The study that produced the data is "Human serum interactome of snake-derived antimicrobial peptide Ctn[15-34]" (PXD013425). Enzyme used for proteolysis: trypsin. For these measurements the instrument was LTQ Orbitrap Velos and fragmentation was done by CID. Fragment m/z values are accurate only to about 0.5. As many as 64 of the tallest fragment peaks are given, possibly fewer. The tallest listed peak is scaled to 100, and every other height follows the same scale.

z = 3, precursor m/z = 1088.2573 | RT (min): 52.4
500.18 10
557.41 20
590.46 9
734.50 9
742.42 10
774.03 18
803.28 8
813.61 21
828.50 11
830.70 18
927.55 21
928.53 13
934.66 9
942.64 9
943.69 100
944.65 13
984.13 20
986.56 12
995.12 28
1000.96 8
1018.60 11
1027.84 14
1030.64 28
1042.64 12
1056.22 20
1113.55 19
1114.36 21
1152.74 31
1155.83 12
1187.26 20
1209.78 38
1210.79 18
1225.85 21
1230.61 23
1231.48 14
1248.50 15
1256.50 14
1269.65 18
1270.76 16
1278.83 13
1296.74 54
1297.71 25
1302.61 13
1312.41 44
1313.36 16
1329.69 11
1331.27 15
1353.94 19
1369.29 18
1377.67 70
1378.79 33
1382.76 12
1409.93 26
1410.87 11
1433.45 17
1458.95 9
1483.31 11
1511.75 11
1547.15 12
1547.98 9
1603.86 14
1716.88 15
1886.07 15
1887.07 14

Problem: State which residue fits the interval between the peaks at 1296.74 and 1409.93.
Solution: The distance between the peaks is 113.19, which fits the residue mass of leucine or isoleucine (L/I), 113.08.

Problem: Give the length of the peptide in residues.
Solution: The peptide has 30 residues.

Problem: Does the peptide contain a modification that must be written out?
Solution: Nope.

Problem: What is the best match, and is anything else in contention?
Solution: GIQVEIYSFPKDPEIHLSGPLEAGKPITVK (confidence 99%)

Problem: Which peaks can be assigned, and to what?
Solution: {"557.41": "y5", "742.42": "y7", "774.03": "y15++", "803.28": "b7", "813.61": "y8", "830.70": "y16++", "927.55": "b16++", "942.64": "y9", "943.69": "y18++", "984.13": "b17++", "1018.60": "b18-H2O++", "1027.84": "b18++", "1056.22": "b19++ or y20-H2O++", "1113.55": "y21++", "1152.74": "y11", "1187.26": "y22++", "1209.78": "y12", "1210.79": "y12 13C", "1225.85": "b22++", "1230.61": "y23++", "1278.83": "y13-H2O", "1296.74": "y13", "1297.71": "y13 13C", "1312.41": "y24++", "1353.94": "b25++", "1377.67": "b12", "1378.79": "b12 13C", "1409.93": "y14", "1410.87": "y14 13C", "1433.45": "y26++", "1458.95": "b27++", "1483.31": "y27++", "1547.15": "y28++ or y15", "1603.86": "b14", "1716.88": "b15", "1886.07": "y18", "1887.07": "y18 13C"}

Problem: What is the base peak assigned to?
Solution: That's y18++ at m/z 943.69, in other words the last 18 residues (PEIHLSGPLEAGKPITVK), charge 2+.